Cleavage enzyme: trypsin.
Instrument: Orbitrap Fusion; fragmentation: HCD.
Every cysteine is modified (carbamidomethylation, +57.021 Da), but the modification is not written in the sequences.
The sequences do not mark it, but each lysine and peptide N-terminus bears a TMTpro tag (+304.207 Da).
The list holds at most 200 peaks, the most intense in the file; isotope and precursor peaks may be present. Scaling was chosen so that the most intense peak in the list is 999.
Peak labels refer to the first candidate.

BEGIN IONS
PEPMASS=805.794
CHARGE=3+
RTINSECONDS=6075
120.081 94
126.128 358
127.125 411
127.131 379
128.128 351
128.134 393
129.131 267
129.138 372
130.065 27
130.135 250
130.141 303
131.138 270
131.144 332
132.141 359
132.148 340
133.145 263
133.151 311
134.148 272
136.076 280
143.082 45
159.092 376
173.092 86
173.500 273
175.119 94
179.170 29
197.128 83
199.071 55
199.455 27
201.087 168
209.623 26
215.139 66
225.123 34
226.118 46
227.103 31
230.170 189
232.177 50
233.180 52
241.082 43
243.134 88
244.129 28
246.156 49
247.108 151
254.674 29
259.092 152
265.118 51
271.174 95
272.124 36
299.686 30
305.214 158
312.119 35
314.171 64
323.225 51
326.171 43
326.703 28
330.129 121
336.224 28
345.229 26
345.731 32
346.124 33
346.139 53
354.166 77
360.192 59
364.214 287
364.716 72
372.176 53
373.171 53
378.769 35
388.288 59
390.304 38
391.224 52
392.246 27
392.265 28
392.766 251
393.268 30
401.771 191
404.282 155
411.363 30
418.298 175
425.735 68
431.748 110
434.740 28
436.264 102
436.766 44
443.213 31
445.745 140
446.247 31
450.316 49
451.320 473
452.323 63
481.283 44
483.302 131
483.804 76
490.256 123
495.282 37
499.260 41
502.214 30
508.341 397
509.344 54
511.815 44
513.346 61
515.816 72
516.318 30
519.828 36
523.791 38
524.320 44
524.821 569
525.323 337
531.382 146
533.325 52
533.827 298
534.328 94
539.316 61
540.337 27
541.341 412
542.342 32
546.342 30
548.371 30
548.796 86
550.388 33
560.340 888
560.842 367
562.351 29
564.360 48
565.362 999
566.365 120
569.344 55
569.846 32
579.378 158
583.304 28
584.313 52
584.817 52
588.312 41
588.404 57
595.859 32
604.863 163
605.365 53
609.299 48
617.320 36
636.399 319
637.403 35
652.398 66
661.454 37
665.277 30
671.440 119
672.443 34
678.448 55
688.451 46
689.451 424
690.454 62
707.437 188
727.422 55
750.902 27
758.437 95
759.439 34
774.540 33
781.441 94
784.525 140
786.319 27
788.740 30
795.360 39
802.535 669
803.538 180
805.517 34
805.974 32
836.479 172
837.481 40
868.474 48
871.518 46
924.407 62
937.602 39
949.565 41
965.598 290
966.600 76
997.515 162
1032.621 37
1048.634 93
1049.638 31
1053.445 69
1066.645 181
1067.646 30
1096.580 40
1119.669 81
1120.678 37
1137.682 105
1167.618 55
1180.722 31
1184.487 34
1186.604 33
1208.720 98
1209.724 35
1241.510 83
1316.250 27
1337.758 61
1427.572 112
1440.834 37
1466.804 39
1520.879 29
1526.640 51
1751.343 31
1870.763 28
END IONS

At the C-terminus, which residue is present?
That is lysine (K).

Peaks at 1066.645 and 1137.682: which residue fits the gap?
They sit 71.037 apart, and that matches alanine (A) (residue mass 71.037).

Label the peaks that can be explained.
565.362 → y3
802.535 → b5
451.320 → y1
689.451 → b4
127.125 → tag reporter
508.341 → y2
128.134 → tag reporter
127.131 → tag reporter
129.138 → tag reporter
132.141 → tag reporter
126.128 → tag reporter
128.128 → tag reporter
132.148 → tag reporter
131.144 → tag reporter
636.399 → y4
133.151 → tag reporter
130.141 → tag reporter
965.598 → b6
136.076 → imm(Y)
134.148 → tag reporter
131.138 → tag reporter
129.131 → tag reporter
133.145 → tag reporter
130.135 → tag reporter
707.437 → y5
1066.645 → b7
803.538 → b5 isotope
418.298 → b1
836.479 → y6
305.214 → intact tag
531.382 → b2
784.525 → b5-H2O
330.129 → internal-AEE
566.365 → y3 isotope
671.440 → b4-H2O
1137.682 → b8
1208.720 → b9
1048.634 → b7-H2O
1119.669 → b8-H2O
354.166 → internal-EEI-H2O
966.600 → b6 isotope
314.171 → internal-IEA
452.323 → y1 isotope
690.454 → b4 isotope
1337.758 → b10
588.404 → b3
509.344 → y2 isotope
372.176 → internal-EEI
373.171 → internal-TAAE
226.118 → internal-TAA-H2O
949.565 → y7
837.481 → y6 isotope
1466.804 → b11
937.602 → a6
390.304 → a1
661.454 → a4
1120.678 → b8-H2O isotope
272.124 → internal-AAE
1209.724 → b9 isotope
637.403 → y4 isotope
312.119 → internal-AEE-H2O
672.443 → b4-H2O isotope
774.540 → a5
443.213 → internal-AEEI
1180.722 → a9
1049.638 → b7-H2O isotope
1067.646 → b7 isotope
254.674 → y2++
244.129 → internal-TAA

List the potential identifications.
LLGTIYTAAEEIEAAGGK 0.99
Further peaks fit a co-eluting peptide: AYLESEVAISEELVQK [z=3] - b2 539.316, y2 579.378, b3 652.398, y3 678.448, b4 781.441, b5 868.474, b6 997.515, b7 1096.580, b8 1167.618